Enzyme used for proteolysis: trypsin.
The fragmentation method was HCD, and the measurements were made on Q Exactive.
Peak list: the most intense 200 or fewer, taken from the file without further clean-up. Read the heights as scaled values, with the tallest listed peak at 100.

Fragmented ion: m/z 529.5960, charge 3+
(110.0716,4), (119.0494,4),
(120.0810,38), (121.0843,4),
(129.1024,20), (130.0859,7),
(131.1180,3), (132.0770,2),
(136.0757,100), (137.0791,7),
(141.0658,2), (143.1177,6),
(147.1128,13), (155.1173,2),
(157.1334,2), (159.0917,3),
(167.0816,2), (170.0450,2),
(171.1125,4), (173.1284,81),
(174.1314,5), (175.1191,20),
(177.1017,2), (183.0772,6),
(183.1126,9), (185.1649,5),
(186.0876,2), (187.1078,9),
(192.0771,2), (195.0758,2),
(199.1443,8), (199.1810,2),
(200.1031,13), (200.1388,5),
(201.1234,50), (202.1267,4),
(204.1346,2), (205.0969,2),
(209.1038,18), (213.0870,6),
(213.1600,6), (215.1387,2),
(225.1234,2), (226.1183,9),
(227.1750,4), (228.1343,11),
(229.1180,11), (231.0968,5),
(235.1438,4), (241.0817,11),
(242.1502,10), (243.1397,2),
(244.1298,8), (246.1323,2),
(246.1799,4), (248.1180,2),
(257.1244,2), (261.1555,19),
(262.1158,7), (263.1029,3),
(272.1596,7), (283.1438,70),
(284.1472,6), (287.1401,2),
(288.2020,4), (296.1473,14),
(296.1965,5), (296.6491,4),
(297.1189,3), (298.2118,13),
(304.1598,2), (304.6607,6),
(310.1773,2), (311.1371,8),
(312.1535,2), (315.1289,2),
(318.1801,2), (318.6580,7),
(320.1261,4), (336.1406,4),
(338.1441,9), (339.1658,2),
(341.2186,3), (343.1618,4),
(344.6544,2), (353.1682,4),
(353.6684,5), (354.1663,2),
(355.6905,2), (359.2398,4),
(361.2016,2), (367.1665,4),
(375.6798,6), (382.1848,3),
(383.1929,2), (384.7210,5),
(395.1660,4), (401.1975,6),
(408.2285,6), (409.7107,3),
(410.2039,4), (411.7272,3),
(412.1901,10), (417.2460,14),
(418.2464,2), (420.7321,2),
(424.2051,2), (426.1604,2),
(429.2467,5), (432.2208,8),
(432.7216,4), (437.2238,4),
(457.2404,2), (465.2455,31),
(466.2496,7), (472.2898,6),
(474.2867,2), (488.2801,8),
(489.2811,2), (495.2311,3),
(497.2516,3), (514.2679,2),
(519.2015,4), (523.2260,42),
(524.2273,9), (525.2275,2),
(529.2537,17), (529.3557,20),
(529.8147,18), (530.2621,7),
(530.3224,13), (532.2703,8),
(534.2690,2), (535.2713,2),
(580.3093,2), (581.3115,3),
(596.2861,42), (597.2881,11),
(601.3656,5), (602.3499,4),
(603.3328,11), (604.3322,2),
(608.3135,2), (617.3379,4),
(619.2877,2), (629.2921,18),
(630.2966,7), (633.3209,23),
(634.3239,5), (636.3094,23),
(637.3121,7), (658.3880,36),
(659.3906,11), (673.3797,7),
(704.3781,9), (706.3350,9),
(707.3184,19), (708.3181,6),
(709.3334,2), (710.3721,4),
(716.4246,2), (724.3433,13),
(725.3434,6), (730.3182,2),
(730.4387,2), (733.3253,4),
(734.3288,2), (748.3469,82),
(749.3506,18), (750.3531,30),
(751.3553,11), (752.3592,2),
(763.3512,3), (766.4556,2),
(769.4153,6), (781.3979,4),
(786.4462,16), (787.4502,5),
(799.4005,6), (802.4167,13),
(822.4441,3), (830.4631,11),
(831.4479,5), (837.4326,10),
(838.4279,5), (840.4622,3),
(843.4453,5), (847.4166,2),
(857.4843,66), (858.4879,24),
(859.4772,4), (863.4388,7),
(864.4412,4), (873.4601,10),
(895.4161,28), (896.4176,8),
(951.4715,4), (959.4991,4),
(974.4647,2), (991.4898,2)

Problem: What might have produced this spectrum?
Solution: AHEGQLNLQMGFNK
Conf.: 99%

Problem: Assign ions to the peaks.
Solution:
mz,ion
596.29,y5
523.23,b5
120.08,Imm-F
465.25,y4
750.35,b7
636.31,b6
129.10,y1-18
261.16,y2
707.32,y6-17
209.10,b2
724.34,y6
147.11,y1
597.29,y5 iso1
751.36,b7 iso1
837.43,y7
524.23,b5 iso1
338.14,b3
432.22,b8(2+)
244.13,y2-17
466.25,y4 iso1
130.09,y1-17
637.31,b6 iso1
863.44,b8
318.66,b6(2+)
262.12,b5(2+)
408.23,y3
708.32,y6-17 iso1
375.68,b7(2+)
725.34,y6 iso1
367.17,b7-17(2+)
951.47,y8
110.07,Imm-H
121.08,Imm-F iso1
733.33,b7-17
864.44,b8 iso1
395.17,b4
432.72,b8(2+) iso1
495.23,a5
341.22,internal LNL
297.12,internal EGQ-18
608.31,a6
734.33,b7-17 iso1
752.36,b7 iso2
991.49,b9
619.29,b6-17
315.13,internal EGQ
525.23,b5 iso2
974.46,b9-17
Probably co-isolated: YFDTDLER, 2+, precursor 529.74. Ions: y1 175.12, y2 304.16, b2 311.14, y3 417.25, y4 532.27, y5 633.32, y6 748.35, y7 895.42